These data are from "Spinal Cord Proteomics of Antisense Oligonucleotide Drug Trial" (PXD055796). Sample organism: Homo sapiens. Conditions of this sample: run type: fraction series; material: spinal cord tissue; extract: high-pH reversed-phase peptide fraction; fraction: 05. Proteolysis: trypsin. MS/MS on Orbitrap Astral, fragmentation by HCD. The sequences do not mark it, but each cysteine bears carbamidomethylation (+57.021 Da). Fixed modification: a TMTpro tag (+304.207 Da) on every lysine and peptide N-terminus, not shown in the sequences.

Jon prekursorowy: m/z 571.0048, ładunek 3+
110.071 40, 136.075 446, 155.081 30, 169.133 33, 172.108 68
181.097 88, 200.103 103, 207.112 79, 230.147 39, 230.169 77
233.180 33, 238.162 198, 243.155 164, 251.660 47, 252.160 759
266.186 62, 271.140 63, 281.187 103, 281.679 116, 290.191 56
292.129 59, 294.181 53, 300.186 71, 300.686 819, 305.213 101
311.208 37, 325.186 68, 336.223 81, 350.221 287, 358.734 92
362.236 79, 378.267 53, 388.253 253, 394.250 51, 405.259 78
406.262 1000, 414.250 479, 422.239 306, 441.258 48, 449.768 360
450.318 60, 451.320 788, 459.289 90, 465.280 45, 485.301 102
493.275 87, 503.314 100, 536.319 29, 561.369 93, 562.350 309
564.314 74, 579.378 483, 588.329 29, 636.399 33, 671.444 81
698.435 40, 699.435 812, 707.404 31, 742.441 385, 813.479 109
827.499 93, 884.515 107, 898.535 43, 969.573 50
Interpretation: TPPVQAAYQK
Estimated probability: 99%
Error: -2.1 ppm | Intensity explained: 56% | Cleavages seen: 8 of 9 | From protein: Hemoglobin subunit beta (HBB, P68871) | Species: Homo sapiens | Observed mass: 1709.993 Da | Order not shown by the fragments: P3-V4
Peak labels: 136.075: immonium Y | 172.108: QA-CO internal | 200.103: QA internal | 271.140: QAA internal | 281.679: y2-NH3++ | 290.191: y2++ | 292.129: YQ internal | 294.181: PPV internal | 305.213: tag ion | 325.186: PVQ internal | 378.267: a1 | 406.262: b1 | 422.239: PPVQ internal | 451.320: y1 | 485.301: b2-H2O | 493.275: PPVQA internal | 503.314: b2 | 561.369: y2-H2O | 562.350: y2-NH3 | 564.314: PPVQAA internal | 579.378: y2 | 671.444: a4 | 699.435: b4 | 742.441: y3 | 813.479: y4 | 827.499: b5 | 884.515: y5 | 898.535: b6 | 969.573: b7